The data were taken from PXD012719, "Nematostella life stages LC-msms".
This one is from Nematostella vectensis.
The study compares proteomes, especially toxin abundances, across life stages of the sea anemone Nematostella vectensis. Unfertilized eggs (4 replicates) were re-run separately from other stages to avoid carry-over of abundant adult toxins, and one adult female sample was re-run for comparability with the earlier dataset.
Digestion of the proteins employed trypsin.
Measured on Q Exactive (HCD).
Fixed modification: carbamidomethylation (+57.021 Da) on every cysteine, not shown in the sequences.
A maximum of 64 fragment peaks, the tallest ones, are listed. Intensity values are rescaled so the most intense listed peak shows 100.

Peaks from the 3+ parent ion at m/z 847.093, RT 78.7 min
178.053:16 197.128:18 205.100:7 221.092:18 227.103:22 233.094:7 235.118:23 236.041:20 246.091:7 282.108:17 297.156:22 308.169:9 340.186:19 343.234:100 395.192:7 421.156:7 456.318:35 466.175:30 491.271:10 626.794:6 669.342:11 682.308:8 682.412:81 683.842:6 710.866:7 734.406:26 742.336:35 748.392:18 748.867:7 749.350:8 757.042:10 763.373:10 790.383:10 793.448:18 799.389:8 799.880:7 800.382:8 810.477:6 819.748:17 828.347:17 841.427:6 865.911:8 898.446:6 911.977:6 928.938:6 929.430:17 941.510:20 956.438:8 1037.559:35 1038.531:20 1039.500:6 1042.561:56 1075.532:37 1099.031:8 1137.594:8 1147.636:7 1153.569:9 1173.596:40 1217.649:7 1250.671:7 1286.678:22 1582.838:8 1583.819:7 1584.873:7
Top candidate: YGMNPHQKPAQLMTMEPELPVK [fairly high, 90%]
PTMs: none
Molecular formula: C112H179N29O32S3
Neutral mass: 2538.257 Da
Order taken from the database: Y1-G2, M3-N4, P5-Q7, P9-Q11, L12-M13, M15-E16, P17-E18, P20-K22
Peaks accounted for: 343.234 is y3, 456.318 is y4, 682.412 is y6, 1583.819 is y14, 1037.559 is y18++, 221.092 is b2, 466.175 is b4, 828.347 is b7, 956.438 is b8, 626.794 is b11++, 748.867 is b13++, 799.389 is b14++, 929.430 is b16++, 1099.031 is b19++, 793.448 is y7-H2O, 911.977 is y16-NH3++, 790.383 is b14-H2O++, 841.427 is p-NH3+++, 297.156 is int PAQ, 340.186 is int PEL, 491.271 is int PHQK